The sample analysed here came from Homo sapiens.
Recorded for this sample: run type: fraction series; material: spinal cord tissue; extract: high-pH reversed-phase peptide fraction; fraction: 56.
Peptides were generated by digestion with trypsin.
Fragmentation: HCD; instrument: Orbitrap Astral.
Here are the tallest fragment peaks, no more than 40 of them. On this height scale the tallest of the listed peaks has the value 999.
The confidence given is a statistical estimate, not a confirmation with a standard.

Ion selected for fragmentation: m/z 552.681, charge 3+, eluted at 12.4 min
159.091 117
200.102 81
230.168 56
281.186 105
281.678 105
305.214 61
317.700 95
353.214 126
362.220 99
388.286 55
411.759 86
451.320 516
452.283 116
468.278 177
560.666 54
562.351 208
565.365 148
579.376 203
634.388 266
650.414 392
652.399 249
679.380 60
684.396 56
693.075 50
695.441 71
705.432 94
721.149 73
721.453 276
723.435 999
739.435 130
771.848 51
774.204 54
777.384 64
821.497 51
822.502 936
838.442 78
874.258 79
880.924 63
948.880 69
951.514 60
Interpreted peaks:
y1 +K(+304.21) 451.320
y2 +Q 579.376
y3 +A 650.414
y4 +A 721.453
b1 +(+304.21)-F 452.283
b2 +L 565.365
b3 +S 652.399
b4 +A 723.435
b5 +V 822.502
y2-NH3 562.351
y2-NH3^2 281.678
b3-H2O 634.388
a4 695.441
int(AQ) 200.102
tag ion 305.214
Call: (+304.21)-FLSAVLAAQK(+304.21)
Reliability: almost certain
Molecular formula: C65[13C]14H132N14[15N]4O19 | Monoisotopic mass: 1655.0267 Da | Intensity explained: 70% | Protein match: Inositol polyphosphate 5-phosphatase OCRL (OCRL, Q01968) | Species: Homo sapiens | Order not fixed by the main ion series: none